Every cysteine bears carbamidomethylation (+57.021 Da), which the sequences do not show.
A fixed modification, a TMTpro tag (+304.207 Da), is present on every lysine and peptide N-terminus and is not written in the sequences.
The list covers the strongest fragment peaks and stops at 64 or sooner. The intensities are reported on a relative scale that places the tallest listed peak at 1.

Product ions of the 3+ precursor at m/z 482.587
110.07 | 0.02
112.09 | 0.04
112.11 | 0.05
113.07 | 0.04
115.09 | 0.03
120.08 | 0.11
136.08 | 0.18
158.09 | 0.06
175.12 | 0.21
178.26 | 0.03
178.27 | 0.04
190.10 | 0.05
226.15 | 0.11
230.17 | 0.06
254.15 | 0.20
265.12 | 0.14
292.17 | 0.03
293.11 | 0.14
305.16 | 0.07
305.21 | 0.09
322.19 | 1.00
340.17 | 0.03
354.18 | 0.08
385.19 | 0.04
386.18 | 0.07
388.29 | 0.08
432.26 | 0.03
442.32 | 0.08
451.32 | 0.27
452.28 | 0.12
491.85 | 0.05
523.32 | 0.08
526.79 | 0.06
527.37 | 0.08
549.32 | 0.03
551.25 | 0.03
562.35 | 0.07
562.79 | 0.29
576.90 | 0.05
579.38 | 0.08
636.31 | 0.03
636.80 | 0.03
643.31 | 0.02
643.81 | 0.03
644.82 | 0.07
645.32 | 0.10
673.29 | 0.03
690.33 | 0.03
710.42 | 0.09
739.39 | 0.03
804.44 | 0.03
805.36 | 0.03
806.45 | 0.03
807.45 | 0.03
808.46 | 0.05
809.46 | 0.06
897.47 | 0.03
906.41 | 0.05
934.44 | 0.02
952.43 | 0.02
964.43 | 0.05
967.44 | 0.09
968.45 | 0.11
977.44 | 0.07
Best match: FATDRNDFR (confidence 0.99)
Formula: C57[13C]7H97N17[15N]2O19 | Theoretical neutral mass: 1444.7384 Da | Explained intensity: 45% | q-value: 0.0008 | Protein match: Mitochondrial import receptor subunit TOM6 homolog (Tomm6, Q9CQN3) | Residues: 34-42 | Taxon: Mus musculus | Measured neutral mass: 1444.739 Da | Order not fixed by the main ion series: T3-D4, N6-D7
Interpreted peaks: imm R-NH3 112.09, imm F 120.08, y1-NH3 158.09, y1 175.12, y2-NH3 305.16, intact tag 305.21, y2 322.19, y5^2 354.18, DRN internal 386.18, b1 452.28, b2 523.32, y4 551.25, b7^2 562.79, y5-NH3 690.33, b4 739.39, y6-NH3 805.36, y7-NH3 906.41, y8-NH3 977.44

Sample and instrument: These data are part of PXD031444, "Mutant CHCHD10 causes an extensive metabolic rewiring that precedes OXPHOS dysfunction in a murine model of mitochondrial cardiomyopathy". The biological source of the sample is Mus musculus. The sample: material: heart. The digesting enzyme was trypsin. Mass spectrometer: Orbitrap Fusion Lumos. Fragmentation method: HCD.